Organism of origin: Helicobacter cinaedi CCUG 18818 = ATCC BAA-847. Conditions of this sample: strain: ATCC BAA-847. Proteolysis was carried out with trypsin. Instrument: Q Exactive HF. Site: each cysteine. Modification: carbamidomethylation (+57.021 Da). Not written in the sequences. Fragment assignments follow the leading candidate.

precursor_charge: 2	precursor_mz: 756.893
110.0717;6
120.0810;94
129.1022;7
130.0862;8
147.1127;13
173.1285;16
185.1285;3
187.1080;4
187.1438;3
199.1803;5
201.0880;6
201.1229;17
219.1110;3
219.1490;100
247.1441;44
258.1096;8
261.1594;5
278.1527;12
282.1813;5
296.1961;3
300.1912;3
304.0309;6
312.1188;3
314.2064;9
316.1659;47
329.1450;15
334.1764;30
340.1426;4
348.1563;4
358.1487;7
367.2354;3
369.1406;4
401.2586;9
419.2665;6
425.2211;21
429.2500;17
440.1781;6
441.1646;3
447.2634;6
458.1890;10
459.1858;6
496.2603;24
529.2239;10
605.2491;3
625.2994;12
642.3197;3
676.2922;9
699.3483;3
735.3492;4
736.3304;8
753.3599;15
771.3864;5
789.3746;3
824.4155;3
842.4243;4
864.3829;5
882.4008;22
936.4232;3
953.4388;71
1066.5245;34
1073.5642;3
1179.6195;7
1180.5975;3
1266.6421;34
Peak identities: y1 +K = 147.1127, y2 +M = 278.1527, y3 +F = 425.2211, y4 +A = 496.2603, y5 +E = 625.2994, y6 +Q = 753.3599, y7 +E = 882.4008, y8 +A = 953.4388, y9 +I = 1066.5245, y10 +L = 1179.6195, y11 +S = 1266.6421, b2 +FV = 247.1441, b3 +S = 334.1764, b4 +L = 447.2634, y1-H2O = 129.1022, y1-NH3 = 130.0862, y6-H2O = 735.3492, y6-NH3 = 736.3304, y7-H2O = 864.3829, y8-NH3 = 936.4232, b3-H2O = 316.1659, b4-H2O = 429.2500, a2 = 219.1490, a4 = 419.2665, int SL-CO = 173.1285, int IA = 185.1285, int VS = 187.1080, int AE = 201.0880, int SL = 201.1229, int AF = 219.1110, int EQ = 258.1096, int VSL-H2O = 282.1813, int SLI-H2O = 296.1961, int VSL = 300.1912, int SLI = 314.2064, int AEQ = 329.1450, int EAF = 348.1563, int AEQE = 458.1890, imm F = 120.0810
Suggested sequence: FVSLIAEQEAFMK (very strong)
Monoisotopic mass: 1511.7694 Da; Matched intensity: 87%; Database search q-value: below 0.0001; Precursor neutral mass: 1511.771 Da; Residues the ladder does not order: F1-V2